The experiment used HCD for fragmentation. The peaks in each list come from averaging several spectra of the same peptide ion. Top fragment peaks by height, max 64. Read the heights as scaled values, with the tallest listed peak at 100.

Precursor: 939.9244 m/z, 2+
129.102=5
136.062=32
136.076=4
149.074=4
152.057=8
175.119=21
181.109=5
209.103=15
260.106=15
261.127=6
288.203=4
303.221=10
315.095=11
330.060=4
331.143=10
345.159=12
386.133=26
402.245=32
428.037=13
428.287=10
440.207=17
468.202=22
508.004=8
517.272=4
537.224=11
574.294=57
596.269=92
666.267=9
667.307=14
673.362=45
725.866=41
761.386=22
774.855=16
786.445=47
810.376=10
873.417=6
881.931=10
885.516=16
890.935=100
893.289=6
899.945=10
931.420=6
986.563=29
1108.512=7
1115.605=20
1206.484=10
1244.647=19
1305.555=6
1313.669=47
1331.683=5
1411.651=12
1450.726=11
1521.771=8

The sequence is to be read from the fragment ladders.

With m/z 939.9244 and charge 2+, the precursor has a neutral mass of 1877.834 Da.

y ions, from the C-terminus, starting at water plus a proton (19.018):
y1 175.119: +156.101 = R
y2 288.203: +113.084 = L/I
y3 402.245: +114.042 = N
y4 517.272: +115.027 = D
y5 574.294: +57.022 = G
y6 673.362: +99.068 = V
y7 786.445: +113.083 = L/I
y8 885.516: +99.071 = V
y9 986.563: +101.047 = T
y10 1115.605: +129.042 = E
y11 1244.647: +129.042 = E
y12 1411.651: +167.004 = S(+79.97)
The whole peptide (MH+) lies 467.19 above the last y ion, matching a gap that this step does not resolve

Here is the b series, read from the N-terminus and starting from a proton (1.007):
b2 260.106: +259.099 = a gap that may be C + R, or M + Q (this step gives no order)
b3 331.143: +71.037 = A
b4 468.202: +137.059 = H
b? 893.289: +425.087 = a gap that this step does not resolve
b? 1206.484: +313.195 = a gap that this step does not resolve
b? 1305.555: +99.071 = V

Putting the steps together: [gap 259.099]AHS(ph)EETVLVGDNLR. This is not a full sequence. Leu and Ile weigh the same, so both are written L.

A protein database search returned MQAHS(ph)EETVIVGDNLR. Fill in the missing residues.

The gap of 259.099 is MQ, calculated 259.099.
Calculated mass 1877.834 Da; observed 1877.834 Da.

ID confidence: 99%
Peak annotations: 175.12 = y1 | 288.20 = y2 | 402.25 = y3 | 517.27 = y4 | 574.29 = y5 | 673.36 = y6 | 786.45 = y7 | 885.52 = y8 | 986.56 = y9 | 1115.61 = y10 | 1244.65 = y11 | 1411.65 = y12 | 774.86 = y13^2 | 810.38 = y14^2 | 260.11 = b2 | 331.14 = b3 | 468.20 = b4 | 893.29 = b7 | 1206.48 = b10 | 1305.56 = b11 | 1313.67 = y12-H3PO4 | 1450.73 = y13-H3PO4 | 725.87 = y13-H3PO4^2 | 1521.77 = y14-H3PO4 | 761.39 = y14-H3PO4^2 | 537.22 = b5-H3PO4 | 666.27 = b6-H3PO4 | 1108.51 = b10-H3PO4 | 440.21 = a4 | 890.94 = precursor-H3PO4^2 | 181.11 = int AH-CO | 209.10 = int AH